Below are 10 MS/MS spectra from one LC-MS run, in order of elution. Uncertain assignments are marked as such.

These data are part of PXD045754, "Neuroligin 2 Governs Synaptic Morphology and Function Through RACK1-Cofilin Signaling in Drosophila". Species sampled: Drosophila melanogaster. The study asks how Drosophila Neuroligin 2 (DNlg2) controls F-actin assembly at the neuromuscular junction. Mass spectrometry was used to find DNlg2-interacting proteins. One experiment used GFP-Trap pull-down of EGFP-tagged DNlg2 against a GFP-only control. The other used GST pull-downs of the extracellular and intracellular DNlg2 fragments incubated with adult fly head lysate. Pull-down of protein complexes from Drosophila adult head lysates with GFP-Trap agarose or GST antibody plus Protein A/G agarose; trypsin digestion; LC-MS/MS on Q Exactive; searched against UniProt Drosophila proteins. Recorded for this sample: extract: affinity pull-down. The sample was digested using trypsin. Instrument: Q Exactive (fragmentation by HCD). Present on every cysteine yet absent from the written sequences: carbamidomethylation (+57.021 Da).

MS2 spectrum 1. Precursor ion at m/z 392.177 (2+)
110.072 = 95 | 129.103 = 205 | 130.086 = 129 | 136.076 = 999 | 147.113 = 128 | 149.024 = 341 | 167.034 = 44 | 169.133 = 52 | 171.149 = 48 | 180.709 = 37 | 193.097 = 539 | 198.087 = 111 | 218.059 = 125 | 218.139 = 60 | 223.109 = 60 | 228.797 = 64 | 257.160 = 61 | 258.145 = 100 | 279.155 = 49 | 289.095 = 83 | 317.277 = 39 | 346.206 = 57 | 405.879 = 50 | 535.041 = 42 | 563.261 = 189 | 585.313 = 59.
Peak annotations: none made
Hits: unknown

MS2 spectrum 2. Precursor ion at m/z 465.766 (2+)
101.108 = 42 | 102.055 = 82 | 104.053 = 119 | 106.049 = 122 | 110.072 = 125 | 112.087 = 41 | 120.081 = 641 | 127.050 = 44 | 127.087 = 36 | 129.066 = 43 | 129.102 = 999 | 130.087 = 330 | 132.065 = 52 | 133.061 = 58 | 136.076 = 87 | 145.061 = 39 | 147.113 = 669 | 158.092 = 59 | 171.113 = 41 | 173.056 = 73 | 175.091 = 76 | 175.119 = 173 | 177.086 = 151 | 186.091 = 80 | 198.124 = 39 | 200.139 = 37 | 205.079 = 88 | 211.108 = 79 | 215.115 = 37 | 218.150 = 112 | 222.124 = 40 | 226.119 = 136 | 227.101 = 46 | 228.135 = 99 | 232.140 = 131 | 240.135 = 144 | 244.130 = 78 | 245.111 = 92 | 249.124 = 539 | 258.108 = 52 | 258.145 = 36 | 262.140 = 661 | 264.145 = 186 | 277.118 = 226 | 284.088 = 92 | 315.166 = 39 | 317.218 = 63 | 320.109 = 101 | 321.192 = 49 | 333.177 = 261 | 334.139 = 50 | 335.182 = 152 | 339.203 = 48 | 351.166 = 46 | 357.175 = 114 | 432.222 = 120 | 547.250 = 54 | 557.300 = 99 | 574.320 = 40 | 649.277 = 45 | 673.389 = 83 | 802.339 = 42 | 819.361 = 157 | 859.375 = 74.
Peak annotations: y1 +K 147.113, y2 +A 218.150, y3 +V 317.218, y5 +QE 574.320, y6 +V 673.389, b2 +EK 258.145, y1-H2O 129.102, y1-NH3 130.087, y2-H2O 200.139, b2-H2O 240.135, b3-H2O 339.203, a1 102.055, imm(K) 101.108
Hits:
1. EKVQEVAK [likely, 75%]
2. another sequence or form [long shot, 25%]

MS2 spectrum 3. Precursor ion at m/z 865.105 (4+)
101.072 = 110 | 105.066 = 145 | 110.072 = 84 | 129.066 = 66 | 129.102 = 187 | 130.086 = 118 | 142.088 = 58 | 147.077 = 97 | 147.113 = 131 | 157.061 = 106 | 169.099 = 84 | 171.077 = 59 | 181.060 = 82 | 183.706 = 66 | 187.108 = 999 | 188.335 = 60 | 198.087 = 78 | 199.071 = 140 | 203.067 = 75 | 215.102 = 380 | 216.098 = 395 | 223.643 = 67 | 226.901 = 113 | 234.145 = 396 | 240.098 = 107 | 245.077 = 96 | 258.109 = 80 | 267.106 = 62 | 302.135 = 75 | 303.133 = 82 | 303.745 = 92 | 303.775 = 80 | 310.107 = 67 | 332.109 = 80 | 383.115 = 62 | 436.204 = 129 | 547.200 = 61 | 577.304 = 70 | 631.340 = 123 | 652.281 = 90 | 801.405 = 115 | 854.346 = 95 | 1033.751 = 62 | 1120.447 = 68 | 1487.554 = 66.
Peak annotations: y1 +K 147.113, y2 +S 234.145, y4 +SD 436.204, y6 +TD 652.281, y8 +SD 854.346, y10 +HE 1120.447, b2 +DV 215.102, b3 +S 302.135, y1-H2O 129.102, y1-NH3 130.086, a2 187.108, SQ-H2O internal 198.087, SD internal 203.067, SQ internal 216.098, EQ-H2O internal 240.098, DE internal 245.077, EQ internal 258.109, SQS internal 303.133, SDE internal 332.109, imm(Q) 101.072, imm(H) 110.072
Hits:
1. DVSQSDEQSSSTNTTTTTDHTNHESDTDSDSK [very likely, 90%]
Calculated mass: 3456.3793 Da | From protein: 2-oxoglutarate dehydrogenase, mitochondrial (Ogdh1, A8JNU6) | Position in protein: 974-1005

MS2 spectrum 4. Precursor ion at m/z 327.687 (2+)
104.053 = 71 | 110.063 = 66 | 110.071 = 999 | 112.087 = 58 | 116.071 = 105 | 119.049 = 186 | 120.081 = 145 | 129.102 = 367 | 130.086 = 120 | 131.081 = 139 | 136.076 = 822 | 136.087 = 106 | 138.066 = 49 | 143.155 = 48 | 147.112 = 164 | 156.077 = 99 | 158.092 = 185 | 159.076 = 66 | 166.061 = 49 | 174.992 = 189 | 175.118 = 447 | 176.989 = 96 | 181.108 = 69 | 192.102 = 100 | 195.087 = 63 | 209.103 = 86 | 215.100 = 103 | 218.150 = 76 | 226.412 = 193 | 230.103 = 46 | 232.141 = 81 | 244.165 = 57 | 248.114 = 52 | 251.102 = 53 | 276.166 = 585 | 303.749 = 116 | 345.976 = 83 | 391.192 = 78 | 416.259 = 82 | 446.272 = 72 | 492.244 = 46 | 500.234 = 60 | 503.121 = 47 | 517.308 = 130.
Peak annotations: y1 +K 147.112, y2 +A 218.150, y6 517.308, b2 +HG 195.087, y1-H2O 129.102, y1-NH3 130.086, imm(H) 110.071
Hits:
1. HGKGGAK [likely, 65%]
2. another sequence or form [long shot, 35%]

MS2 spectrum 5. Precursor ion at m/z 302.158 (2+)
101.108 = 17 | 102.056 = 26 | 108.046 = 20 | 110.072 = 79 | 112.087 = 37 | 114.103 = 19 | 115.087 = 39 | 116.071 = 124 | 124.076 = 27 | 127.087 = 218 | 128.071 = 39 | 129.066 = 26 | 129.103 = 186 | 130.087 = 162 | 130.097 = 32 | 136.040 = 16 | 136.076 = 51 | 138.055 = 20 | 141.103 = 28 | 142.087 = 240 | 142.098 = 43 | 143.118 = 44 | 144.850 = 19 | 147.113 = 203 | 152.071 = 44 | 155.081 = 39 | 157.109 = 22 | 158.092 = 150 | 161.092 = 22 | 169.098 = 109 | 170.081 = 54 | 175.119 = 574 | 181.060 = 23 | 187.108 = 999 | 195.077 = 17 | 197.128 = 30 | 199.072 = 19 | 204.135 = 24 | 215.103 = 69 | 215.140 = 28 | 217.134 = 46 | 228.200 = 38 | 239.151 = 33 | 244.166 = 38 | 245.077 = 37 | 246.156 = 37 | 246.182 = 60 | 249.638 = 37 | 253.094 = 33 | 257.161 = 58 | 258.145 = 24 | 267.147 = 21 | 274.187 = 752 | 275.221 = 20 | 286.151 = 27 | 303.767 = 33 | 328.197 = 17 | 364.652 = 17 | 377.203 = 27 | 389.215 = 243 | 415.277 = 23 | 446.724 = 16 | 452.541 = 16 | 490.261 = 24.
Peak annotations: none made
Hits: unknown

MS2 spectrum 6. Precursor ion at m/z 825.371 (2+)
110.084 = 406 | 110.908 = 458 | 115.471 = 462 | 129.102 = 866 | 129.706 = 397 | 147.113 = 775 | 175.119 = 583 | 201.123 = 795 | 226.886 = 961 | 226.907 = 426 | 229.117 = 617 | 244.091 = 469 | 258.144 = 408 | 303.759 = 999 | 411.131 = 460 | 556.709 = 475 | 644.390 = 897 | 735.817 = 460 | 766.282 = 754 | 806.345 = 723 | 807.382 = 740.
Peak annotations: none made
Hits: no confident match

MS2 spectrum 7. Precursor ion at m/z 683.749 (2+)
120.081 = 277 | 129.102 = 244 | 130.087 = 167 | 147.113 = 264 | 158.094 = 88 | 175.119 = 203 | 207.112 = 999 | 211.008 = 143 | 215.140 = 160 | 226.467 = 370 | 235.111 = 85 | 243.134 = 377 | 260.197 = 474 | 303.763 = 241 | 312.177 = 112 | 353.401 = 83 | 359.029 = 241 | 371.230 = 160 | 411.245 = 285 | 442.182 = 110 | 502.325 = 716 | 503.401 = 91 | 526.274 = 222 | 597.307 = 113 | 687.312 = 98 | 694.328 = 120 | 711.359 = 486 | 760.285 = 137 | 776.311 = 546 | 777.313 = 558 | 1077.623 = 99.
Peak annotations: none made
Hits: unknown

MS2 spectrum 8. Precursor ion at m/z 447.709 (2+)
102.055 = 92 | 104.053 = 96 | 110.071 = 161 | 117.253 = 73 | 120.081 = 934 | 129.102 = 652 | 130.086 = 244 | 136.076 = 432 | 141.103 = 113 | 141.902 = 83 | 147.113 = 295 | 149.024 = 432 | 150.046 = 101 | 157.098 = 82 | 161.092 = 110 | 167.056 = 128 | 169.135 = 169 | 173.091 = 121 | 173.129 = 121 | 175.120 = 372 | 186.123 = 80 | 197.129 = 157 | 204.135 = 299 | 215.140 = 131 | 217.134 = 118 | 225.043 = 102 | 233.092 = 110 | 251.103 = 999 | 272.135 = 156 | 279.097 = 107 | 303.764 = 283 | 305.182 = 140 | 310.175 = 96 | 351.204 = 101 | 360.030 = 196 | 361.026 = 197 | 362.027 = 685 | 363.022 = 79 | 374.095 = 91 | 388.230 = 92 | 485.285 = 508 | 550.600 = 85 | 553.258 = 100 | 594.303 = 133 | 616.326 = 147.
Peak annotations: y1 +R 175.120, y3 +VN 388.230, y4 +P 485.285, y5 +M 616.326, b2 +DY 279.097, y2-NH3 272.135, a2 251.103, imm(M) 104.053, imm(Y) 136.076
Hits:
1. DYMPVNR [likely, 70%]
2. another sequence or form [long shot, 30%]

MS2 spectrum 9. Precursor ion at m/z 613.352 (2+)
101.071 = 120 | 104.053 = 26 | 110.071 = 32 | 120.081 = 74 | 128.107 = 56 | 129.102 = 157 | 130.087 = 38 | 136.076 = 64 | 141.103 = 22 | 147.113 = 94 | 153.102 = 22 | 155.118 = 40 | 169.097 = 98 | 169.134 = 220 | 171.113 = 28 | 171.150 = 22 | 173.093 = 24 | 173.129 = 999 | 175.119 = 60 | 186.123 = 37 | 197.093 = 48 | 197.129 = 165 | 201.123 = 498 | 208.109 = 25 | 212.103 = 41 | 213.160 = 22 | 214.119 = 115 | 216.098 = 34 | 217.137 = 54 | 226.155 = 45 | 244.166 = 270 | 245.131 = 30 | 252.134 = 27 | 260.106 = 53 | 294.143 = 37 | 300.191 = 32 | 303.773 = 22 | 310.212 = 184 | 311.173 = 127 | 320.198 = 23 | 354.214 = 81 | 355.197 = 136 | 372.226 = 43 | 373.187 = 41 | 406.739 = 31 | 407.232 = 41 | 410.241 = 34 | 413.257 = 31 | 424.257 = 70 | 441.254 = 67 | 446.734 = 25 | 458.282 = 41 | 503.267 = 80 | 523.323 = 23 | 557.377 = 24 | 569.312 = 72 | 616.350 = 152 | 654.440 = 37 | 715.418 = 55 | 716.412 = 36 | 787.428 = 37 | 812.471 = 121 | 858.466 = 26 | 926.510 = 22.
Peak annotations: y1 +K 147.113, y2 +P 244.166, y3 +Q 372.226, y4 +M 503.267, y5 +L 616.350, y6 +V 715.418, y7 +P 812.471, y7++ 406.739, y8 +N 926.510, b2 +TV 201.123, b3 +V 300.191, y1-H2O 129.102, y1-NH3 130.087, y2-H2O 226.155, y3-H2O 354.214, y3-NH3 355.197, a2 173.129, PV-CO internal 169.134, VN-CO internal 186.123, PV internal 197.129, NP internal 212.103, VL internal 213.160, VN internal 214.119, LM-CO internal 217.137, LM internal 245.131, MQ internal 260.106, PVL internal 310.212, VNP internal 311.173, VVNP internal 410.241, NPVL internal 424.257, PVLM internal 441.254, PVLMQ internal 569.312, imm(Q) 101.071, imm(M) 104.053
Hits:
1. TVVNPVLMQPK [toss-up, 55%]
2. SIVNPVLMQPK [toss-up, 40%]

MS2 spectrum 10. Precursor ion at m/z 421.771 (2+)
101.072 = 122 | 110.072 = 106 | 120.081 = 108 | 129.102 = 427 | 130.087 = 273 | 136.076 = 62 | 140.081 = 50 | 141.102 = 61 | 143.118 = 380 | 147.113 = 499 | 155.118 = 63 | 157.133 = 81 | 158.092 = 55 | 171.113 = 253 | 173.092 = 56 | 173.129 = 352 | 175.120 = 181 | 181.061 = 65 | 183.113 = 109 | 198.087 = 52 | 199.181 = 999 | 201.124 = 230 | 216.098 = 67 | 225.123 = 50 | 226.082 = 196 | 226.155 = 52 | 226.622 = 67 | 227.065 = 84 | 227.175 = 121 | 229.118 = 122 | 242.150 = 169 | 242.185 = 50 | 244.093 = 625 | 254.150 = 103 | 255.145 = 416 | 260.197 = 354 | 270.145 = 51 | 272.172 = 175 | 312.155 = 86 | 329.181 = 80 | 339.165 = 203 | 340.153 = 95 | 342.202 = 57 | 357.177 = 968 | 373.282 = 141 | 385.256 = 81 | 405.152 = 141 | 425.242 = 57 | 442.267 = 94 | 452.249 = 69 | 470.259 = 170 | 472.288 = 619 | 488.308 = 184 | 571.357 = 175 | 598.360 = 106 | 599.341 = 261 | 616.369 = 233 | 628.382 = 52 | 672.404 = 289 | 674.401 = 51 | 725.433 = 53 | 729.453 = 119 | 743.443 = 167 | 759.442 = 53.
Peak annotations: y1 +K 147.113, y2 +I 260.197, y3 +I 373.282, y4 +D 488.308, y5 +Q 616.369, y6 +I 729.453, b2 +LI 227.175, b4 +QD 470.259, y1-H2O 129.102, y1-NH3 130.087, y2-H2O 242.185, y5-H2O 598.360, y5-NH3 599.341, b4-H2O 452.249, a2 199.181, a4 442.267, DII internal 342.202, IQD internal 357.177, imm(Q) 101.072
Hits:
1. LIQDIIK [very likely, 95%]
Calculated mass: 841.5273 Da | From protein: Secretory 24CD, isoform C (Sec24CD, M9PC99) | Position in protein: 835-841